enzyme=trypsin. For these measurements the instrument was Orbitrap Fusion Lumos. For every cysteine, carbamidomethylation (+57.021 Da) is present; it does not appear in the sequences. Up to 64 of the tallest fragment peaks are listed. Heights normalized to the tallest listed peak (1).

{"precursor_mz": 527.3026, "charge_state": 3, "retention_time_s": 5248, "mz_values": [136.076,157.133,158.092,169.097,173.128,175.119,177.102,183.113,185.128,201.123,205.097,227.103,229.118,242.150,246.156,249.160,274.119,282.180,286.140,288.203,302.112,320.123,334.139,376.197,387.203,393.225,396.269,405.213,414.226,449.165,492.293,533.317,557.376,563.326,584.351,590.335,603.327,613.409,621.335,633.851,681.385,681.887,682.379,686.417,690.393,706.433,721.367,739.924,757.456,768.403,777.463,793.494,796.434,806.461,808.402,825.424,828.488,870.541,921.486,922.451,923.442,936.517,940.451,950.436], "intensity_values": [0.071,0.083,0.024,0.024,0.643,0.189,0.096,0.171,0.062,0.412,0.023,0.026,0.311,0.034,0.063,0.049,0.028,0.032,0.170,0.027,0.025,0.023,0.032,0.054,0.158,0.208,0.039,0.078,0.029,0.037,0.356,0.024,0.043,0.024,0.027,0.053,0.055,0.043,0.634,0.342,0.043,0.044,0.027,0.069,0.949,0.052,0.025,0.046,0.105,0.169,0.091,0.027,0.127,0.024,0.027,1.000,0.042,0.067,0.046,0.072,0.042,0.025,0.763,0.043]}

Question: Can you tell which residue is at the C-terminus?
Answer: That is arginine (R).

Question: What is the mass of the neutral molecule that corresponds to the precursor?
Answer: 1578.886 Da, found by subtracting 1.00728 from the m/z and multiplying the difference by 3.

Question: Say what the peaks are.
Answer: y1 +R at 175.119, y6 at 796.434, y8++ +LR at 533.317, y9++ +N at 590.335, y10++ +S at 633.851, y11++ +I at 690.393, y12++ +V at 739.924, b2 +TV at 201.123, y1-NH3 at 158.092, b2-H2O at 183.113, a2 at 173.128, Y immonium at 136.076

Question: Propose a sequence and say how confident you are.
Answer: {"TVISNLRPFTLYR": 0.99}

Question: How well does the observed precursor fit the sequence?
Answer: The deviation from the calculated m/z of 527.3033 is -1.4 ppm.

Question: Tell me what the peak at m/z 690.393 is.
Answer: m/z 690.393, ion y11++, the last 11 residues (ISNLRPFTLYR), charge 2+.

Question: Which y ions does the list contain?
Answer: y1, y6, y8, y9, y10, y11 and y12.

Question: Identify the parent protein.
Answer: Insulin-like growth factor 1 receptor (IGF1R, P08069), residues 788 to 800.